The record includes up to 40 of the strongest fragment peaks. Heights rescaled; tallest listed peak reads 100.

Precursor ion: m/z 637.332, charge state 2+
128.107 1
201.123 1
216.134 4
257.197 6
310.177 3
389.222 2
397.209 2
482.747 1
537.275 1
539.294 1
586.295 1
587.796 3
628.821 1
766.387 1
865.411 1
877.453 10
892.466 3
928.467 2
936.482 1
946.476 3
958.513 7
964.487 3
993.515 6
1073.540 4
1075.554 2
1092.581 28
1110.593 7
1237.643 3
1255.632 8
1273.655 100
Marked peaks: y2 +KY = 310.177 | y3 +S = 397.209 | y7 = 958.513 | y8 +D = 1073.540 | y8++ = 537.275 | y9++ +T = 587.796 | b2 +VT = 201.123 | b5 +DNR = 586.295 | b7 +YK = 877.453 | b8 +S = 964.487 | b8++ = 482.747 | b9 +K = 1092.581 | b8-H2O = 946.476 | b9-NH3 = 1075.554 | prec-NH3++ = 628.821 | prec = 1273.655
Rank 1: VTDNRYKSKY [high, 99%]
Modified residues: none
Chemical formula: C56H88N16O18
Protein: Death-inducer obliterator 1 (DIDO1, Q9BTC0)
Organism: Homo sapiens
Observed mass: 1272.649 Da
Order taken from the database: N4-R5, Y6-K7

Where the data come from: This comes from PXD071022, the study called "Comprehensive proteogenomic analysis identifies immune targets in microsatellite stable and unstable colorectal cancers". organism=Homo sapiens. Experimental condition: material: primary tumor tissue (large intestine); clinical group: mucinous adenocarcinoma; extract: HLA class I peptides (W6/32 immunoprecipitation). These peptides were analyzed without prior protease digestion. MS instrument: Orbitrap Ascend.